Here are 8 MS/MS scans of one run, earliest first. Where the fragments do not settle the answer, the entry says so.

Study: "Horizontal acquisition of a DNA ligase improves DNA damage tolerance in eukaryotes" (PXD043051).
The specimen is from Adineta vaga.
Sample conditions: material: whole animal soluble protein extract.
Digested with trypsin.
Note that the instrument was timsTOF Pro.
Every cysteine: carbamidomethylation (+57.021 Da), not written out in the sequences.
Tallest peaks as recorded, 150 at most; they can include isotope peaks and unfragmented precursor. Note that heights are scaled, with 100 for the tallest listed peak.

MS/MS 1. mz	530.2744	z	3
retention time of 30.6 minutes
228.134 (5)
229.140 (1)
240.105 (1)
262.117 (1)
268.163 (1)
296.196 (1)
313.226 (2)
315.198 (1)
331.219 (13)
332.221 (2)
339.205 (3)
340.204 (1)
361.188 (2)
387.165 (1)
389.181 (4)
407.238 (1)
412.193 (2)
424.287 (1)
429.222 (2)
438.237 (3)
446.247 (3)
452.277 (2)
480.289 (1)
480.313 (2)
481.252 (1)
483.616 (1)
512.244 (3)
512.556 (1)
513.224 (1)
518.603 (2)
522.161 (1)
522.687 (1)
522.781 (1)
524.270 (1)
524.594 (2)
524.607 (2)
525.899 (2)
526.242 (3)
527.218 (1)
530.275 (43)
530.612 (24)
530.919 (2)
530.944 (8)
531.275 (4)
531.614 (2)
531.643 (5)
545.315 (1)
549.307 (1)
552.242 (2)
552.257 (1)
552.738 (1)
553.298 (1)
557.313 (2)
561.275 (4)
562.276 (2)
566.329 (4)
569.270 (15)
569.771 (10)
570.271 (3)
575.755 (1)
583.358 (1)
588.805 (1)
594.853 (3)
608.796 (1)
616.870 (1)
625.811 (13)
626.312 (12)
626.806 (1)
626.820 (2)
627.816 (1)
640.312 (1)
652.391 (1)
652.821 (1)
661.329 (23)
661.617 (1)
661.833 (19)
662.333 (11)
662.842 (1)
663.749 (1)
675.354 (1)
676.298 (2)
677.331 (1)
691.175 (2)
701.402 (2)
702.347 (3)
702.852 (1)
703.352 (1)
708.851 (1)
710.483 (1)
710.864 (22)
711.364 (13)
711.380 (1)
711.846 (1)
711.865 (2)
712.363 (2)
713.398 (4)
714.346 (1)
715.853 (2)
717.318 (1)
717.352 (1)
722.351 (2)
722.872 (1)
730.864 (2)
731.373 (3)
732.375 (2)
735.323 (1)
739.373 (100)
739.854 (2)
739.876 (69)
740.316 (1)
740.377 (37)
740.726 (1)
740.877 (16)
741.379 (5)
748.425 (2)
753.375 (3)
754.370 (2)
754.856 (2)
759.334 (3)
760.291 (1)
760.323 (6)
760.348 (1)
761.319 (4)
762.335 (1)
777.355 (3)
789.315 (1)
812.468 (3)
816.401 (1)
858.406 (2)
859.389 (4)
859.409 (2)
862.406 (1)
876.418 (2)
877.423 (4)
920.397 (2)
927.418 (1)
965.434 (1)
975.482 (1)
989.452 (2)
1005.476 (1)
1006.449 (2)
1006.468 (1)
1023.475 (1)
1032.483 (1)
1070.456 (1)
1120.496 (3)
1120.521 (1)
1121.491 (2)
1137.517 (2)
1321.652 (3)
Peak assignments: no ion series assigned
Proposed sequence: unknown

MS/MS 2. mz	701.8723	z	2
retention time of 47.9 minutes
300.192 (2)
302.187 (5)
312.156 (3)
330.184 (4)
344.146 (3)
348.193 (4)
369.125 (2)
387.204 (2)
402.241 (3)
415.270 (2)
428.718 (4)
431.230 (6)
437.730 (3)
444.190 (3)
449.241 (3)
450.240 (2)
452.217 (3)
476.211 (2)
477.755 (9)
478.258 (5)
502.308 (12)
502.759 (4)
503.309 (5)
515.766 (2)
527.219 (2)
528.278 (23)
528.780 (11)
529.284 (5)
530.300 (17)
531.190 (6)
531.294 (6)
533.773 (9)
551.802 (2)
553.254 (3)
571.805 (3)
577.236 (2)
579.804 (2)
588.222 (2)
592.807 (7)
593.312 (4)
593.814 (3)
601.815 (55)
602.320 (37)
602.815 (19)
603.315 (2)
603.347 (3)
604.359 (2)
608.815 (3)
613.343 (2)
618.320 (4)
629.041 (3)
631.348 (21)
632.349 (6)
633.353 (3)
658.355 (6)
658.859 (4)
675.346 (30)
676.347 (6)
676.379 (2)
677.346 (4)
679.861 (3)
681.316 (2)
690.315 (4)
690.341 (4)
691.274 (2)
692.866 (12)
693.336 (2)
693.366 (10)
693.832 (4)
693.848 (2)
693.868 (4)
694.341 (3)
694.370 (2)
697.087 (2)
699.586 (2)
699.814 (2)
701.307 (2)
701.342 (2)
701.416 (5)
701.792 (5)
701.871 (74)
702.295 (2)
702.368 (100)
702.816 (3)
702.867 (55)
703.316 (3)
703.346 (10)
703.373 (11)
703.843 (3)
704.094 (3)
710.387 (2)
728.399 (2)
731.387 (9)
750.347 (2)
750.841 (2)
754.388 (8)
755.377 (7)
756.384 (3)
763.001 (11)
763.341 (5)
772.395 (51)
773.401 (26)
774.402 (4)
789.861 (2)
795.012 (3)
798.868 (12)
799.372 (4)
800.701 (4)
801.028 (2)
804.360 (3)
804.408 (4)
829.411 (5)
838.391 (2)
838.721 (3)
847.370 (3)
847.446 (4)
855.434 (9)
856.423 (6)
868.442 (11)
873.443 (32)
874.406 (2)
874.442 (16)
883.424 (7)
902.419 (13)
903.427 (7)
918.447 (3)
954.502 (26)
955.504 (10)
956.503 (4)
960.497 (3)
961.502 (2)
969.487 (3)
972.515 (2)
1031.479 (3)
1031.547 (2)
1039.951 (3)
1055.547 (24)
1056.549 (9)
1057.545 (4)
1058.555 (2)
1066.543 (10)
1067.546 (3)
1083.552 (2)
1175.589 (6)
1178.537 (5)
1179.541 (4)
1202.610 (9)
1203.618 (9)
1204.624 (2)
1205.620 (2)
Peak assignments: no ion series assigned
Proposed sequence: unidentified

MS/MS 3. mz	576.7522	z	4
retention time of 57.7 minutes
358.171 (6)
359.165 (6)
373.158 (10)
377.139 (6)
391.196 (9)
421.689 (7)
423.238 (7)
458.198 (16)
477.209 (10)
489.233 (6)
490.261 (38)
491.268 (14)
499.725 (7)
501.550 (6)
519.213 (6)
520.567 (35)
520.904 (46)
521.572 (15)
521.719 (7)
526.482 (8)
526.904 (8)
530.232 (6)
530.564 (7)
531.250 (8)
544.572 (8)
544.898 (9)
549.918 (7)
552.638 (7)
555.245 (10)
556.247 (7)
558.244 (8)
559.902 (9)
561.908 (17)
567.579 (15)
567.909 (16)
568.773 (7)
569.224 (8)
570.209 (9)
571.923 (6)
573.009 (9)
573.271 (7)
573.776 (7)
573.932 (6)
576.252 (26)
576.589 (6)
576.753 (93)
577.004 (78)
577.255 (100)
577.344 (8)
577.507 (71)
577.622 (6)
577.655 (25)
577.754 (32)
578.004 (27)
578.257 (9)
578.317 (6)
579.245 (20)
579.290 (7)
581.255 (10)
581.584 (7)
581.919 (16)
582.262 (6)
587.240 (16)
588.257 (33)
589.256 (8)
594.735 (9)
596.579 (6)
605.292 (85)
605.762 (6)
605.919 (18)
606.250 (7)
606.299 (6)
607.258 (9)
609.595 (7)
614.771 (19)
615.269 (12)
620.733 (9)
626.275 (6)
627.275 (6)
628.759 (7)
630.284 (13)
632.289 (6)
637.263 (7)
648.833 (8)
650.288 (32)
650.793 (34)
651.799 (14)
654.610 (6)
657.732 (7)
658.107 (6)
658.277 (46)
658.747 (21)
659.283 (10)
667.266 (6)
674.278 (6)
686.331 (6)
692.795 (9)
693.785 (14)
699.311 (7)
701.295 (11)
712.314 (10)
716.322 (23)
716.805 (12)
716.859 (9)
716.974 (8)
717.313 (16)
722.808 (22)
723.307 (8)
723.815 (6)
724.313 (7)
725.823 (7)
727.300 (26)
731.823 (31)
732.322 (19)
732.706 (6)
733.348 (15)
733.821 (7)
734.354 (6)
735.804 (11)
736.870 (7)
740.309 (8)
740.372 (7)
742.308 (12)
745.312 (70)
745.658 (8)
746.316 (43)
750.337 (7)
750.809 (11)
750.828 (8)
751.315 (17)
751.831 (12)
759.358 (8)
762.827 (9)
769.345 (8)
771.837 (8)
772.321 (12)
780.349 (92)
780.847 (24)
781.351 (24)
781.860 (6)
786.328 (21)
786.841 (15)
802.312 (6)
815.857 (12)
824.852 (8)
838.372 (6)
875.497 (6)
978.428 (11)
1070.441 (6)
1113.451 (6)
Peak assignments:
579.245	y10^2
614.771	y11^2
650.288	y12^2
731.823	y13^2
780.349	y14^2
458.198	b4
587.240	b5
658.277	b6
745.312	b7
373.158	b7^2
421.689	b8^2
358.171	y3-NH3
605.762	y11-H2O^2
722.808	y13-H2O^2
771.837	y14-NH3^2
569.224	b5-H2O
570.209	b5-NH3
727.300	b7-H2O
530.232	b10-NH3^2
630.284	a6
717.313	a7
576.753	prec^4
577.004	prec^4 13C
577.255	prec^4 13C2
577.507	prec^4 13C3
615.269	y11^2 13C
650.793	y12^2 13C
659.283	b6 13C
723.307	y13-H2O^2 13C
723.815	y13-H2O^2 13C2
724.313	y13-H2O^2 13C3
732.322	y13^2 13C
746.316	b7 13C
780.847	y14^2 13C
781.351	y14^2 13C2
Proposed sequence: ADRDEASPYAAM[+15.9949]LAAQDVAER with a calcium ion in place of two protons (+37.947 Da); the site is not settled
Conf.: 40%
Lower-ranked matches: another sequence or form, 60%

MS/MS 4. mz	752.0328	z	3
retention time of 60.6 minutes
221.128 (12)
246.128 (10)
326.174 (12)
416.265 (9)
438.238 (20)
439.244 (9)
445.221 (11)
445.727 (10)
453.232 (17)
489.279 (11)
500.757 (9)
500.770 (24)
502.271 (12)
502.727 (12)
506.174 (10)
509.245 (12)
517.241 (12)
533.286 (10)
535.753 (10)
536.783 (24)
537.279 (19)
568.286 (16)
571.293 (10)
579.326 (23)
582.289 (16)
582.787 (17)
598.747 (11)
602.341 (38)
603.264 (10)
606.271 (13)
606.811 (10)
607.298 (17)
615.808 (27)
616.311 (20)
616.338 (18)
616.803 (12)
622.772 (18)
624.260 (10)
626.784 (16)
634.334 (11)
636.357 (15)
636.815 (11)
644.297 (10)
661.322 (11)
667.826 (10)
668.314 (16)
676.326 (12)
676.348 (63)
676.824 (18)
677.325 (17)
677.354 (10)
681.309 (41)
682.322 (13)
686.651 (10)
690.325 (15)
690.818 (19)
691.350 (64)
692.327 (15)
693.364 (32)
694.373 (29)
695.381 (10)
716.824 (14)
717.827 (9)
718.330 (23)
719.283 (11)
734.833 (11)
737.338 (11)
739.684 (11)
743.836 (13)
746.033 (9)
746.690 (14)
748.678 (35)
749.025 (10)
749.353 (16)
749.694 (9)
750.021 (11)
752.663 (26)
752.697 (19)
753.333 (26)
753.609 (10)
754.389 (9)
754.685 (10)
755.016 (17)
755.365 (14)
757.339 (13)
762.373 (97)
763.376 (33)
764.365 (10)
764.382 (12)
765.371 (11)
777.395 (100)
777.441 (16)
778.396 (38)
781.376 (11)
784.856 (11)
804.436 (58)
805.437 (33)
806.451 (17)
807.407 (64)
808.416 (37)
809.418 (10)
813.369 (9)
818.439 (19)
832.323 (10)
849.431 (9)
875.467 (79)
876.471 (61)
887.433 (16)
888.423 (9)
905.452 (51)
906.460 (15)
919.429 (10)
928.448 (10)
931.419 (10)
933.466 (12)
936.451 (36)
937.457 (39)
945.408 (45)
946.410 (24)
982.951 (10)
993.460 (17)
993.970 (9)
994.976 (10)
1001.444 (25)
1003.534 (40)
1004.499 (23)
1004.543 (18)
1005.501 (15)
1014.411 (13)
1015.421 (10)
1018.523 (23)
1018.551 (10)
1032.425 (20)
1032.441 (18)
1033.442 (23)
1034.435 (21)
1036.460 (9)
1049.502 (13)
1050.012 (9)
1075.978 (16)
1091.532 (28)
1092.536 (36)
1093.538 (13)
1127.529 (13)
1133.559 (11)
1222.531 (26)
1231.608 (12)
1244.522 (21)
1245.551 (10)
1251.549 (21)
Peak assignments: no ion series assigned
Proposed sequence: none found

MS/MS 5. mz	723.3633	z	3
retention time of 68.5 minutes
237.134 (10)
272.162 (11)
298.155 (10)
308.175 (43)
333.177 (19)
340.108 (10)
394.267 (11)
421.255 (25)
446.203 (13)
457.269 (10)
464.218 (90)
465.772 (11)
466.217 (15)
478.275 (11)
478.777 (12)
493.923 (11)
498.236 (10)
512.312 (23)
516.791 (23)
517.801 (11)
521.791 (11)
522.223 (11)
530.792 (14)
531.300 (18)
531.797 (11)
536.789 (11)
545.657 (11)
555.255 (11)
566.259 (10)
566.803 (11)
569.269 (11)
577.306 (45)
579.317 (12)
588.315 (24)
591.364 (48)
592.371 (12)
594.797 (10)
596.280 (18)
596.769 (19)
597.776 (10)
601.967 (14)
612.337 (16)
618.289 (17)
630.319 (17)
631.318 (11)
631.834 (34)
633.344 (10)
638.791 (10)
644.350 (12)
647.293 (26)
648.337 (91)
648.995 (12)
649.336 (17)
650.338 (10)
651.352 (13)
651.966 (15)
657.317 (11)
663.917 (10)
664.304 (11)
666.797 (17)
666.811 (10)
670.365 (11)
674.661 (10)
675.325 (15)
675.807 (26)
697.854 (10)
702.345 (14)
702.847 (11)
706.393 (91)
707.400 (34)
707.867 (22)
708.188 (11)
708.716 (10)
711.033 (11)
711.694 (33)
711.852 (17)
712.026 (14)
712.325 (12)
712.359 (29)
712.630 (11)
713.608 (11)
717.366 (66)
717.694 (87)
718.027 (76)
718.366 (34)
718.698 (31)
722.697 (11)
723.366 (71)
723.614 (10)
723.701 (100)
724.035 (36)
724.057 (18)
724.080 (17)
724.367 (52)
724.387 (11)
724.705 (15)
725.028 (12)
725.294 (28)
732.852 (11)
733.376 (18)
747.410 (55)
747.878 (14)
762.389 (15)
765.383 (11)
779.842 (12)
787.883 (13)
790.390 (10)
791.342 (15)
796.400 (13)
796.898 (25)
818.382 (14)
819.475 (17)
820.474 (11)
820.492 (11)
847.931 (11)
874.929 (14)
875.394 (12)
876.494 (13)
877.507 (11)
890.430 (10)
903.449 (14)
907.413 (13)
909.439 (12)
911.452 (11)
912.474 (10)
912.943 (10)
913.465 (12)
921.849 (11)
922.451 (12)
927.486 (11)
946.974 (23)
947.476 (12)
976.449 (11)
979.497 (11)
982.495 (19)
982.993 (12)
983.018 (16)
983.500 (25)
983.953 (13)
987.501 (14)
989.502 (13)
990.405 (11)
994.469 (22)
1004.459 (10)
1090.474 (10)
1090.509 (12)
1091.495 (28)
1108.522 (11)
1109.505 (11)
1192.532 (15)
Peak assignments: no ion series assigned
Proposed sequence: no confident match

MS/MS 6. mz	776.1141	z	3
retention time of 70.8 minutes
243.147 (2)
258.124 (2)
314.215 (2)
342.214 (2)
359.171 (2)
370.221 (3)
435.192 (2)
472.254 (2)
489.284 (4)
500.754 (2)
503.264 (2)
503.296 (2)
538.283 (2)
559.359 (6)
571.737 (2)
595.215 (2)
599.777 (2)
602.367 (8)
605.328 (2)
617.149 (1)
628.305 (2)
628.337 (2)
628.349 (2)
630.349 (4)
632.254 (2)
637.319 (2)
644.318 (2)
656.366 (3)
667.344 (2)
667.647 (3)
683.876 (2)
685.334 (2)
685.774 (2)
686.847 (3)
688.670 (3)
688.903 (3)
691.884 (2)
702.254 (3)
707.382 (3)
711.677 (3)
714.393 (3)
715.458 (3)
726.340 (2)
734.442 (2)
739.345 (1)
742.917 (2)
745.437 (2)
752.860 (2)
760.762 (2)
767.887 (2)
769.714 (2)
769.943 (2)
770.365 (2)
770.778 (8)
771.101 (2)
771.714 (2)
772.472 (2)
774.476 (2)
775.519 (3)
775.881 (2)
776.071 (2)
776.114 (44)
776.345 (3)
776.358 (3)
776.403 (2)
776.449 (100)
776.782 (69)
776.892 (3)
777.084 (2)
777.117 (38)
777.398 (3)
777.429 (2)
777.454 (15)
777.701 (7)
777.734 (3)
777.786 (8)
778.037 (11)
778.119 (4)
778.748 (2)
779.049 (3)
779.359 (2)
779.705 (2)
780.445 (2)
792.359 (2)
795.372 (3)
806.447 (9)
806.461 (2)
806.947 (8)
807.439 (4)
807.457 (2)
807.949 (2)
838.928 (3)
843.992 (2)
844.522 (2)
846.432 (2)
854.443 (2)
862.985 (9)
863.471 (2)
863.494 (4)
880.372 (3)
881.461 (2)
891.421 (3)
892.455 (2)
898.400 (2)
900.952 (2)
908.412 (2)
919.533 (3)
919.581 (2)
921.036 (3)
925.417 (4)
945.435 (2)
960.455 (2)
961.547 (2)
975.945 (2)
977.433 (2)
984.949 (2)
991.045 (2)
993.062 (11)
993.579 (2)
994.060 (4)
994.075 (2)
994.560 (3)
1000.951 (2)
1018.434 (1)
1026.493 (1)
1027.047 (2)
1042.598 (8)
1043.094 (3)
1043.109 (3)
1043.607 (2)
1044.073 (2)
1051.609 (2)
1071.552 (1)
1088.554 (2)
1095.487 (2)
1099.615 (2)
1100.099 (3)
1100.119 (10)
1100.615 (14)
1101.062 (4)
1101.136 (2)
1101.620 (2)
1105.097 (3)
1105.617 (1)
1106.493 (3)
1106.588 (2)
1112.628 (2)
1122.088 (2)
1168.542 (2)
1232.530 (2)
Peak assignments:
559.359	y5
1112.628	y10
691.884	y12^2
806.447	y15^2
862.985	y16^2
919.533	y17^2
993.062	y18^2
1042.598	y19^2
1099.615	y20^2
243.147	b2
342.214	b3
489.284	b4
602.367	b5
715.458	b6
772.472	b7
656.366	y6-H2O
472.254	b4-NH3
314.215	a3
776.114	prec^3
806.947	y15^2 13C
1043.094	y19^2 13C
Proposed sequence: KNVFIIGATNRPDIIDSAILR
Conf.: 50%
Lower-ranked matches: KNVFIIGATNRPDILDSAILR, 50%
I/L variants: identical fragment masses.

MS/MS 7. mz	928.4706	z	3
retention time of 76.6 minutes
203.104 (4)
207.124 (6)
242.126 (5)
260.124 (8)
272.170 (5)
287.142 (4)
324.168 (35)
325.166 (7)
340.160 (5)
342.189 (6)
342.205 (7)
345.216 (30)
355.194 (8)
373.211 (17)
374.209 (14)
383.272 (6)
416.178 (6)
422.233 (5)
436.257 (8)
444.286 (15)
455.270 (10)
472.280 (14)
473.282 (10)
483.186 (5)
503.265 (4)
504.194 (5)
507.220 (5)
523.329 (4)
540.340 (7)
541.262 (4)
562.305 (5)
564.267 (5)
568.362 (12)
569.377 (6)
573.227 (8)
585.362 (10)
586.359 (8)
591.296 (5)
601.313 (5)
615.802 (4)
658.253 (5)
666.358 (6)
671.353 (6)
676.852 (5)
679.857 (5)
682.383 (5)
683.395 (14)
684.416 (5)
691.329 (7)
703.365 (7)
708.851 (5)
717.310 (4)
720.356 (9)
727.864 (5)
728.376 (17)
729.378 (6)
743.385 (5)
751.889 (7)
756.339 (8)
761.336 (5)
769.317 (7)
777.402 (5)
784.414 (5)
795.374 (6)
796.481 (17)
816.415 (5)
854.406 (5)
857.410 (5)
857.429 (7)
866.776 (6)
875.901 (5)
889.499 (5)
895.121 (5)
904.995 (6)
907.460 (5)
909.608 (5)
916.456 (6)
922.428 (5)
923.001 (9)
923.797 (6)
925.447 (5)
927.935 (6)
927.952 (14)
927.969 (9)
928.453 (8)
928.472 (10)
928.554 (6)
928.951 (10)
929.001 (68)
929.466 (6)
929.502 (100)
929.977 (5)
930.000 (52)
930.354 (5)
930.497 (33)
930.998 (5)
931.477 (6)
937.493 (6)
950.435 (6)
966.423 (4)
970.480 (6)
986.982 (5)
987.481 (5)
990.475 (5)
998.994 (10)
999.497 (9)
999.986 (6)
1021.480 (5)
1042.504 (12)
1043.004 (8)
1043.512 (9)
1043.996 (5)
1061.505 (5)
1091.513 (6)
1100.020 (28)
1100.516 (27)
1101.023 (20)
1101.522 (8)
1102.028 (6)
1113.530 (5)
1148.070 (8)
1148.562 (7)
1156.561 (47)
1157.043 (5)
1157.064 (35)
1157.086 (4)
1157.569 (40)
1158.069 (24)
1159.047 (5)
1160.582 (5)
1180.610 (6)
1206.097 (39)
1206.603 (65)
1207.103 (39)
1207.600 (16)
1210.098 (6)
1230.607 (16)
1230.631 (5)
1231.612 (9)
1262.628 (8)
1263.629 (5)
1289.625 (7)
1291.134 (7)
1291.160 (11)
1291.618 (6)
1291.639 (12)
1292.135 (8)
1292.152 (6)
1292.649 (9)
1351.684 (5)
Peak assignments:
324.168	y3
671.353	y6
728.376	y7
857.410	y8
1230.607	y11
615.802	y11^2
784.414	y14^2
970.480	y18^2
998.994	y19^2
1042.504	y20^2
1100.020	y21^2
1156.561	y22^2
1206.097	y23^2
1262.628	y24^2
1291.160	y25^2
203.104	b2
260.124	b3
373.211	b4
472.280	b5
585.362	b6
727.864	b15^2
777.402	b16^2
1230.631	b24^2
355.194	b4-H2O
682.383	b7-H2O
345.216	a4
928.472	prec^3
340.160	int. THT
374.209	int. PIY
729.378	y7 13C
999.497	y19^2 13C
1043.004	y20^2 13C
1043.512	y20^2 13C2
1100.516	y21^2 13C
1101.023	y21^2 13C2
1101.522	y21^2 13C3
1157.064	y22^2 13C
1157.569	y22^2 13C2
1158.069	y22^2 13C3
1206.603	y23^2 13C
1207.103	y23^2 13C2
1207.600	y23^2 13C3
1231.612	y11 13C
Proposed sequence: TTGIVLDSGDGVTHTVPIYEGYALPHA
Conf.: 99%
Lower-ranked matches: -
Monoisotopic mass: 2782.3814 Da; Precursor error: +3.1 ppm; Matched intensity: 43%; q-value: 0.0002; Cleavage: one end was not made by the enzyme

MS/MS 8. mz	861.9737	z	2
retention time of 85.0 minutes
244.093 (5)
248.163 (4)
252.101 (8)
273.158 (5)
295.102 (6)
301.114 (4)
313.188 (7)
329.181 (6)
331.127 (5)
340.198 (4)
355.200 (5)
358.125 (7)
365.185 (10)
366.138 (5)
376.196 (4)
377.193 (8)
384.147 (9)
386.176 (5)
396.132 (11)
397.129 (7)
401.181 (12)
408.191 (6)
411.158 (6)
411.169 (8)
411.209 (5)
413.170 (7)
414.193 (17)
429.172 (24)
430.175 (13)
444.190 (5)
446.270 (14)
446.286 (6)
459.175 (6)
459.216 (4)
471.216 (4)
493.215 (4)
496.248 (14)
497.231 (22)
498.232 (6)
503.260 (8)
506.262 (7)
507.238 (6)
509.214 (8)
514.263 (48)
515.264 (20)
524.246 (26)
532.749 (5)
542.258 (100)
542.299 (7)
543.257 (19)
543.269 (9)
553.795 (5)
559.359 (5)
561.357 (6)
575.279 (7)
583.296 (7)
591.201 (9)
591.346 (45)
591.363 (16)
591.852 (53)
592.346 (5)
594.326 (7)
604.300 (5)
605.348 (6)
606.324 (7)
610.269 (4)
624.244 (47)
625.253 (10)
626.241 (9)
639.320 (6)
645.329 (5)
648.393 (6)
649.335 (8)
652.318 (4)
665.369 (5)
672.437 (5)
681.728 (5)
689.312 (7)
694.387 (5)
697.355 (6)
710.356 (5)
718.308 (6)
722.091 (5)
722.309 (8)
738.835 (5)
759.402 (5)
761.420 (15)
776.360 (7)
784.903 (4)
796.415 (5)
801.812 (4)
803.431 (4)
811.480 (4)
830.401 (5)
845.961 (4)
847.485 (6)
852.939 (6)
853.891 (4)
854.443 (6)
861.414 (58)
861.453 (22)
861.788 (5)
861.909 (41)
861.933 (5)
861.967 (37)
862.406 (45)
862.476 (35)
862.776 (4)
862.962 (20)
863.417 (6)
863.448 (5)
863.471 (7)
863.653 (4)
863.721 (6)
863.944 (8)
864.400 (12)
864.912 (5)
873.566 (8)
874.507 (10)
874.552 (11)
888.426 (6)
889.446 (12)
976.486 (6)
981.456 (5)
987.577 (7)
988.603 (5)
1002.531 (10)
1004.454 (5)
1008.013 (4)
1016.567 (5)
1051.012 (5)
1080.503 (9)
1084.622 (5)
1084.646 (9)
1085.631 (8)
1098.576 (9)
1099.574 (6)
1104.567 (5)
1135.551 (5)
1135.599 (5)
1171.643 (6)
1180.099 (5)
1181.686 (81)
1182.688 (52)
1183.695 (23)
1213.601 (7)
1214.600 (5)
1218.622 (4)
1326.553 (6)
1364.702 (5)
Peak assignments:
446.270	y4
559.359	y5
672.437	y6
987.577	y9
1084.646	y10
1181.686	y11
591.346	y11^2
244.093	b3
301.114	b4
429.172	b6
542.258	b7
639.320	b8
411.158	b6-H2O
524.246	b7-H2O
514.263	a7
861.967	prec^2
430.175	b6 13C
515.264	a7 13C
543.257	b7 13C
591.852	y11^2 13C
862.476	prec^2 13C
1182.688	y11 13C
1183.695	y11 13C2
Proposed sequence: AGN[+0.9840]GGALPPDLSLITLGR
Conf.: 85%
Lower-ranked matches: another sequence or form, 15%
Monoisotopic mass: 1721.9312 Da; Precursor error: +1.0 ppm; Matched intensity: 38%; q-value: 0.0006